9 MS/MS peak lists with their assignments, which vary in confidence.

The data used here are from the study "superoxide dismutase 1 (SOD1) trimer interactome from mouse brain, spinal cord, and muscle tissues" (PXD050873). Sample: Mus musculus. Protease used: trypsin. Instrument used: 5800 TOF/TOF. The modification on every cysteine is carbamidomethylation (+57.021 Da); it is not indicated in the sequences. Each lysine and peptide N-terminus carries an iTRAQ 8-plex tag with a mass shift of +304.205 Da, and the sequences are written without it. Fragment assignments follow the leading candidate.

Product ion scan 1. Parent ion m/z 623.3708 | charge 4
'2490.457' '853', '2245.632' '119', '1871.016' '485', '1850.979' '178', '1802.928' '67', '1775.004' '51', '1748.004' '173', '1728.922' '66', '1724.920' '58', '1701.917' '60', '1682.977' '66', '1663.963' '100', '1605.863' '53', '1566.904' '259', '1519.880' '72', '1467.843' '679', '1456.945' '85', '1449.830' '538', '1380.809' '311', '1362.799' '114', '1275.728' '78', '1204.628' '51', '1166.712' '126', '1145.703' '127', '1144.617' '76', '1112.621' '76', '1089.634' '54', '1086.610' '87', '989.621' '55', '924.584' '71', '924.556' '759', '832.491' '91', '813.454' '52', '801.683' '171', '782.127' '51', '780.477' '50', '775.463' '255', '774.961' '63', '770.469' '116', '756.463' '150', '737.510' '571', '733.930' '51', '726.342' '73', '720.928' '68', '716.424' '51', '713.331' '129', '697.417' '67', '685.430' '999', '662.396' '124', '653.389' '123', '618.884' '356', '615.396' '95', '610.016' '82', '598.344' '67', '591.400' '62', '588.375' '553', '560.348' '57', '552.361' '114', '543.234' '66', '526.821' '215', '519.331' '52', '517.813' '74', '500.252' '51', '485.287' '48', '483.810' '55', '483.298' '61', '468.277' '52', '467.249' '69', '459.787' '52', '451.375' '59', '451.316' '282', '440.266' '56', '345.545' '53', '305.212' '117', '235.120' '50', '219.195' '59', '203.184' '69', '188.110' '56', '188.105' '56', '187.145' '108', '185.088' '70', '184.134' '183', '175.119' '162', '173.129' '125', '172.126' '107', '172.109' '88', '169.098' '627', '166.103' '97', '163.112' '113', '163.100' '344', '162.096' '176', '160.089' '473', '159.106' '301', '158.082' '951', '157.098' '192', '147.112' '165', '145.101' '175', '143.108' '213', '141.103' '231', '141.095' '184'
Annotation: 685.430 [y3] | 2490.457 [precursor] | 924.556 [y6] | 1467.843 [b9] | 737.510 [b1] | 588.375 [y2] | 1449.830 [b9-H2O] | 618.884 [b6^2] | 1380.809 [b8] | 451.316 [y1] | 1566.904 [b10] | 526.821 [b4^2] | 756.463 [y4] | 662.396 [b7^2] | 653.389 [b7-H2O^2] | 305.212 [cleaved tag] | 1362.799 [b8-H2O] | 1663.963 [b11] | 832.491 [b11^2] | 517.813 [b4-H2O^2] | 774.961 [b10-H2O^2] | 500.252 [internal PMSLA]
Potential peptides: {"KPMSLASGSVPAAPHK": "very high, 99%"}
Elemental formula: C90[13C]21H188N29[15N]3O29S; From protein: Microtubule-associated protein 4 (Map4, P27546); Location: 710-725; Protein's organism: Mus musculus

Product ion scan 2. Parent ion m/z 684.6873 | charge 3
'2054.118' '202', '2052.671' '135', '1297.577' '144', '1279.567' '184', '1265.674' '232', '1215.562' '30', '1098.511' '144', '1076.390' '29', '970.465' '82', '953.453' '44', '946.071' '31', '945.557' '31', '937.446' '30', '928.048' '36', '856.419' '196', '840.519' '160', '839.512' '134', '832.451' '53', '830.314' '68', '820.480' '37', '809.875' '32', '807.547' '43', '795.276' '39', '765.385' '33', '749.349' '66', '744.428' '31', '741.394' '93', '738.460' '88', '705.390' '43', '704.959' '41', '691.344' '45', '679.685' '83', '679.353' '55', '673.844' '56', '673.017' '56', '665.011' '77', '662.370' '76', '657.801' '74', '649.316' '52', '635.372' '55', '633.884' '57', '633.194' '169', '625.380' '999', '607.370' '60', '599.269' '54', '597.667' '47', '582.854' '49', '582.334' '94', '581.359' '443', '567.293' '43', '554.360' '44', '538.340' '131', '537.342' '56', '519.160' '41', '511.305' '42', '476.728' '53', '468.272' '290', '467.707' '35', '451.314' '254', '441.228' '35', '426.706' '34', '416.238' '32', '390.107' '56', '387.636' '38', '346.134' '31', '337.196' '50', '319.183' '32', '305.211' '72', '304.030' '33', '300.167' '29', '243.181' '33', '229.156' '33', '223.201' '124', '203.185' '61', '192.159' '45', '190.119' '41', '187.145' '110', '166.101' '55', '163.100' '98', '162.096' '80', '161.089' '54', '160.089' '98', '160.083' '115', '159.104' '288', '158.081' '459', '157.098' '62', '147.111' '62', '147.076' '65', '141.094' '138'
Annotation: 625.380 [y3] | 581.359 [b2] | 468.272 [b1] | 451.314 [y1] | 856.419 [b4] | 1297.577 [b8-NH3] | 1098.511 [b6] | 839.512 [y5] | 538.340 [y2] | 741.394 [b3] | 738.460 [y4] | 970.465 [b5] | 305.211 [cleaved tag] | 607.370 [y3-H2O] | 390.107 [internal CDN] | 953.453 [b5-NH3]
Potential peptides: {"YICDNQDTISSK": "very high, 99%"}
Elemental formula: C73[13C]14H142N22[15N]2O30S; From protein: Albumin (ALB, P02769); Location: 286-297; Protein's organism: Bos taurus

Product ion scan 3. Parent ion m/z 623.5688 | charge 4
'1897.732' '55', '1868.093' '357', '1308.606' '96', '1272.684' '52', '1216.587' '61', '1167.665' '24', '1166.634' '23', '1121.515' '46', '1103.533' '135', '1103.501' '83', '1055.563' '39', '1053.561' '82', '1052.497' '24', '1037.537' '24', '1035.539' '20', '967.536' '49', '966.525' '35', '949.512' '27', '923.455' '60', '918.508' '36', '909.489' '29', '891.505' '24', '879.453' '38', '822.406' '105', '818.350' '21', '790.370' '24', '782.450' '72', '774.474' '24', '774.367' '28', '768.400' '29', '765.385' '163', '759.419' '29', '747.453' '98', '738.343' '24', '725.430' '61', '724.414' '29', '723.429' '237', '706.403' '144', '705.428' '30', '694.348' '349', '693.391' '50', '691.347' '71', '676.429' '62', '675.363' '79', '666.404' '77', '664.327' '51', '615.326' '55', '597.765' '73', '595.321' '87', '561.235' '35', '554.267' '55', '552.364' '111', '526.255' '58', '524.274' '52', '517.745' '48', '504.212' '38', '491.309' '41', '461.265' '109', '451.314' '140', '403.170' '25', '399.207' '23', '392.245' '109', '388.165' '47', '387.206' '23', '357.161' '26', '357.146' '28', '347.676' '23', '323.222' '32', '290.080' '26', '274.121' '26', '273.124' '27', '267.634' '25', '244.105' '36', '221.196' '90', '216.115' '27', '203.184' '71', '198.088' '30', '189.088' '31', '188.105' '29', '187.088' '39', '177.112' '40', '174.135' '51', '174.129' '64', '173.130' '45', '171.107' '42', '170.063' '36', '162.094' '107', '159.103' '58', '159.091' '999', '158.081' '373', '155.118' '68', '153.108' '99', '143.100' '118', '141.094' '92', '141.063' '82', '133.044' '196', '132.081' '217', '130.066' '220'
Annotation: 159.091 [immonium W] | 694.348 [b4] | 723.429 [y4] | 133.044 [immonium C(cam)] | 765.385 [b5] | 706.403 [y4-NH3] | 451.314 [y1] | 552.364 [y2] | 392.245 [b1] | 822.406 [b6] | 595.321 [a3] | 1053.561 [y7] | 666.404 [y3] | 923.455 [b7] | 524.274 [a2] | 504.212 [internal TECL] | 966.525 [y6] | 949.512 [y6-NH3] | 1052.497 [b8] | 891.505 [y5-H2O] | 1166.634 [y8] | 387.206 [internal CLI] | 1035.539 [y7-H2O]
Potential peptides: {"SCAAAGTECLISGWGNTK": "very high, 99%"}
Elemental formula: C91[13C]14H171N29[15N]2O34S2; From protein: Trypsin (P00761); Location: 116-133; Protein's organism: Sus scrofa

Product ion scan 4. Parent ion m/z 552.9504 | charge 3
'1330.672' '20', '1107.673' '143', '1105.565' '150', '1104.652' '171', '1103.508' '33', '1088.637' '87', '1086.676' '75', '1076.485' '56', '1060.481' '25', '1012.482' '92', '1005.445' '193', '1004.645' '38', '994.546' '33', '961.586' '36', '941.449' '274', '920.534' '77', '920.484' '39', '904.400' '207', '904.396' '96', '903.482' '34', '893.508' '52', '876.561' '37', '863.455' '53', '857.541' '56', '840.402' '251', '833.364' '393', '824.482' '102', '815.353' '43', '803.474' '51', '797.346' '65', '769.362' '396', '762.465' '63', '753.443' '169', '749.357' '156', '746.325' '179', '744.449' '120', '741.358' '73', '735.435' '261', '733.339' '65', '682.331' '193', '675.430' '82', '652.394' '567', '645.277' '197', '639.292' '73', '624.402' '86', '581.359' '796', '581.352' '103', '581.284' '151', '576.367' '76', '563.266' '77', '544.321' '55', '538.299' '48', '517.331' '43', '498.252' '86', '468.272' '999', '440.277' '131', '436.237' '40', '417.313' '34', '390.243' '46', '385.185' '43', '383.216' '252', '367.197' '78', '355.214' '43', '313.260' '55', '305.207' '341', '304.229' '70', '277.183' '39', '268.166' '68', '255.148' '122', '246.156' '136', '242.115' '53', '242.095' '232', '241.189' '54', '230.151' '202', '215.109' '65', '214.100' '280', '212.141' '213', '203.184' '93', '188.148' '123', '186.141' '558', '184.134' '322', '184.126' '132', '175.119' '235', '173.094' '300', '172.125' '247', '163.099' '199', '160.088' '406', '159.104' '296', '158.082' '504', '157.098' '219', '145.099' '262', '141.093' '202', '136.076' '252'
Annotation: 468.272 [b1] | 581.359 [b2] | 652.394 [b3] | 769.362 [y7-CH4SO] | 833.364 [y7] | 941.449 [y9-CH4SO] | 735.435 [b4-H2O] | 383.216 [y3] | 136.076 [immonium Y] | 175.119 [y1] | 645.277 [y5] | 1005.445 [y9] | 682.331 [y6-CH4SO] | 746.325 [y6] | 753.443 [b4] | 246.156 [y2] | 440.277 [a1] | 824.482 [b5] | 904.396 [y8] | 1012.482 [y10-CH4SO] | 624.402 [a3] | 1076.485 [y10] | 893.508 [b6-H2O] | 815.353 [y7-H2O] | 994.546 [b7-H2O]
Potential peptides: {"YLATASTM(ox)DHAR": "very high, 99%"}
Elemental formula: C63[13C]7H113N20[15N]O23S; From protein: Myelin basic protein (Mbp, P04370); Location: 146-157; Protein's organism: Mus musculus

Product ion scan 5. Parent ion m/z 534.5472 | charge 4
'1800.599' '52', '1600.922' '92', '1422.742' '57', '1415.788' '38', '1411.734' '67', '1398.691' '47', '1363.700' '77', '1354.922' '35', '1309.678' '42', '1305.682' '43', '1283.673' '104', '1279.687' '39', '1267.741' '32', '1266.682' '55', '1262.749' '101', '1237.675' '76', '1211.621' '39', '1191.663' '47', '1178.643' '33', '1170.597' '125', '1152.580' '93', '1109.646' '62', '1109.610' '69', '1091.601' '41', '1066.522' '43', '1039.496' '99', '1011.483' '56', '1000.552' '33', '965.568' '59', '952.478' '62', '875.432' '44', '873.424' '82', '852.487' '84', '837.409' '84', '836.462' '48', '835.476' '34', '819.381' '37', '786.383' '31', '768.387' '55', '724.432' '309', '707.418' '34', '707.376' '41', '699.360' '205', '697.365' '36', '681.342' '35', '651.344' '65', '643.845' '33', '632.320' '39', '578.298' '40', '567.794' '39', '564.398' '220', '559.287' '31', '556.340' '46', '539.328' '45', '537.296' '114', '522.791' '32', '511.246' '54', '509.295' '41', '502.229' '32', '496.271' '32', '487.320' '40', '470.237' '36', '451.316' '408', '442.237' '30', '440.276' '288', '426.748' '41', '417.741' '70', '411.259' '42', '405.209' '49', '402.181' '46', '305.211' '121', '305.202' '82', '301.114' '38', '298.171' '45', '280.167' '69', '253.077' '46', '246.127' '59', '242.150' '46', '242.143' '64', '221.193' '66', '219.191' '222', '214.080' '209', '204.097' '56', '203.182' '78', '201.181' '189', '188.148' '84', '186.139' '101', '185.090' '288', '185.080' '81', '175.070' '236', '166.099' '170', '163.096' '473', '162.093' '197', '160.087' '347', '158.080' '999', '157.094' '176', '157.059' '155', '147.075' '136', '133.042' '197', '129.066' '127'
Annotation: 451.316 [y1] | 724.432 [y3] | 564.398 [y2] | 133.042 [immonium C(cam)] | 1170.597 [b9] | 305.211 [cleaved tag] | 1283.673 [b10] | 1262.749 [y8] | 1039.496 [b8-H2O] | 1152.580 [b9-H2O] | 852.487 [y4] | 873.424 [b6] | 1411.734 [b11] | 952.478 [b7-H2O] | 965.568 [y5] | 426.748 [y4^2]
Potential peptides: {"SSGSSYPSLLQCLK": "high, 90%"}
Elemental formula: C79[13C]14H155N23[15N]2O29S; From protein: Trypsin (P00761); Location: 134-147; Protein's organism: Sus scrofa

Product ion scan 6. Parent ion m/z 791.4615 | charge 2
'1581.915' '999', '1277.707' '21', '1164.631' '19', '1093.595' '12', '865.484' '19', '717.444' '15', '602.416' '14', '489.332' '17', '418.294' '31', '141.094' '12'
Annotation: 1581.915 [precursor] | 418.294 [b1] | 1164.631 [y10] | 865.484 [y7] | 489.332 [b2] | 717.444 [b4] | 602.416 [b3] | 1093.595 [y9]
Potential peptides: {"LALDLEIATYR": "moderate, 75%", "LALDIEIATYR": "very low, 10%"}
I/L variants: identical fragment masses.

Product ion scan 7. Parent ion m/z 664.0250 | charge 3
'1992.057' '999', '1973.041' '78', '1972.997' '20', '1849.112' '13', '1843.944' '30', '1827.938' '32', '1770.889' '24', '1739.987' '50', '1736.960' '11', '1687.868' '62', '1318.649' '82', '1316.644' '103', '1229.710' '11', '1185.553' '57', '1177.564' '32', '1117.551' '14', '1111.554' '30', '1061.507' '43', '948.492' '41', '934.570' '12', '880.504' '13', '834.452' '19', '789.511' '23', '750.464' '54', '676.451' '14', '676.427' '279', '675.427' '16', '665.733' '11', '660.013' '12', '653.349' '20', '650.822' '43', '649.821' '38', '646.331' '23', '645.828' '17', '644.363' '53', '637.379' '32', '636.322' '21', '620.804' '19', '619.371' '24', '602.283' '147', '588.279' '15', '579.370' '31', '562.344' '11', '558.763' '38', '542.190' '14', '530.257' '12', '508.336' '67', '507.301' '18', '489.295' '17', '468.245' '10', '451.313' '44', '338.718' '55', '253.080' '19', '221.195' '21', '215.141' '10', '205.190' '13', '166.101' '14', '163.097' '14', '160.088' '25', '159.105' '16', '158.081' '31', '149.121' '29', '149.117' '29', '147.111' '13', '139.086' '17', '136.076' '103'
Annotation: 136.076 [immonium Y] | 508.336 [y2] | 750.464 [y4] | 451.313 [y1] | 948.492 [b6] | 637.379 [y3] | 1111.554 [b7] | 619.371 [y3-H2O] | 834.452 [b5]
Potential peptides: {"ALEESNYELEGK": "high, 90%"}
Elemental formula: C73[13C]14H140N20[15N]2O30

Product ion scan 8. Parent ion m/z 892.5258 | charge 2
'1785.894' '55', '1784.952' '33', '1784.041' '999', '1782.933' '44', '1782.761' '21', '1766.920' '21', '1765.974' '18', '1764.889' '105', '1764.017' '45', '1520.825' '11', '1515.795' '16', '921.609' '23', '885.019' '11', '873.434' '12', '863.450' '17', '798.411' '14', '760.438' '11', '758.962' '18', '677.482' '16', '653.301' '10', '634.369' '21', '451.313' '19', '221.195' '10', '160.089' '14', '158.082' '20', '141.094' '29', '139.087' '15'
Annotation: 1784.041 [precursor] | 921.609 [y5] | 634.369 [b3] | 451.313 [y1] | 863.450 [b5] | 677.482 [y3]
Potential peptides: {"TLDNDIMLIK": "high, 90%"}
Elemental formula: C65[13C]14H138N18[15N]2O23S

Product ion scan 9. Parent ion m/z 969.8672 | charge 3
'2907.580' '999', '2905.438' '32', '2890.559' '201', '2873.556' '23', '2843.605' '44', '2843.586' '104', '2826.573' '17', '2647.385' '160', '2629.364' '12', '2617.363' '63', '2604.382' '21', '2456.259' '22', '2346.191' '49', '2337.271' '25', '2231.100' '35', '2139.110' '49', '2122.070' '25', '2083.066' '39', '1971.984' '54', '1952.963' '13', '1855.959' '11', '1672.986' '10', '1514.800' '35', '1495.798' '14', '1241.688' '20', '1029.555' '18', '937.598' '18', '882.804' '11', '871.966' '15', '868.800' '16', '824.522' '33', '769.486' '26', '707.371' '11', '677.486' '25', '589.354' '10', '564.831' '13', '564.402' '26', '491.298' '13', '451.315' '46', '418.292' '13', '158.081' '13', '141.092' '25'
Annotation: 2907.580 [precursor] | 2139.110 [y16] | 451.315 [y1] | 2231.100 [b17] | 824.522 [y4] | 769.486 [b4] | 564.402 [y2] | 677.486 [y3] | 2122.070 [y16-NH3] | 1241.688 [b8] | 937.598 [y5] | 1495.798 [b11-H2O] | 1952.963 [b15-H2O] | 418.292 [b1] | 1855.959 [b14]
Potential peptides: {"IITHPNFNGNTLDNDIM(ox)LIK": "high, 90%"}
Elemental formula: C115[13C]14H211N33[15N]2O38S; From protein: Trypsin (P00761); Location: 78-97; Protein's organism: Sus scrofa